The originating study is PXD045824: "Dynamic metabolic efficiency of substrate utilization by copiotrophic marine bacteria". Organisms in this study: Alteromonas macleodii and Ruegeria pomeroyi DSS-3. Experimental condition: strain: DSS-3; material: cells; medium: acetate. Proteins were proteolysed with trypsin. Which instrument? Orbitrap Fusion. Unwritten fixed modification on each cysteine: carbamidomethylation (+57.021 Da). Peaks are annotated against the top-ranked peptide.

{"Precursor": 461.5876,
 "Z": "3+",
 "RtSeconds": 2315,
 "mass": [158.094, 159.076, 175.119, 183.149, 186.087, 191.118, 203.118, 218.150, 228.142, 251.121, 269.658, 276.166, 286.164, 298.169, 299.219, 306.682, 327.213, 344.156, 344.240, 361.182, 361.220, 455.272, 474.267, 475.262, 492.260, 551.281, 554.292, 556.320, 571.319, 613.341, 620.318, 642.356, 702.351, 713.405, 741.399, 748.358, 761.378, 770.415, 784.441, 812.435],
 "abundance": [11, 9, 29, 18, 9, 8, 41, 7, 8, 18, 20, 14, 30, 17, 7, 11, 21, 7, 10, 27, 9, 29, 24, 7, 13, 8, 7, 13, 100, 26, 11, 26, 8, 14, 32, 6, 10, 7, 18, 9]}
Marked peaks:
175.119  y1 +R
361.182  y3 +GE
474.267  y4 +I
571.319  y5 +P
286.164  y5^2+
642.356  y6 +A
770.415  y7 +Q
228.142  b2 +RA
327.213  b3 +V
455.272  b4 +Q
556.320  b5 +T
613.341  b6 +G
741.399  b7 +Q
812.435  b8 +A
158.094  y1-NH3
344.156  y3-NH3
554.292  y5-NH3
269.658  b5-H2O^2+
298.169  b6-H2O^2+
299.219  a3
713.405  a7
784.441  a8
159.076  int(TG)
186.087  int(GQ)
Rank 1: RAVQTGQAPIGER, 99%
PTMs: none
Molecular formula: C57H99N21O19
Theoretical neutral mass: 1381.7426 Da
Share of listed intensity explained: 71%
Cleavages seen: 10 of 12
Protein: Bacterial extracellular solute-binding protein, family 7 (SPO3665, Q5LM98)
Residues: 75-87
Organism: Ruegeria pomeroyi
Precursor neutral mass: 1381.741 Da
Residues whose order the peaks leave open: R1-A2, G11-E12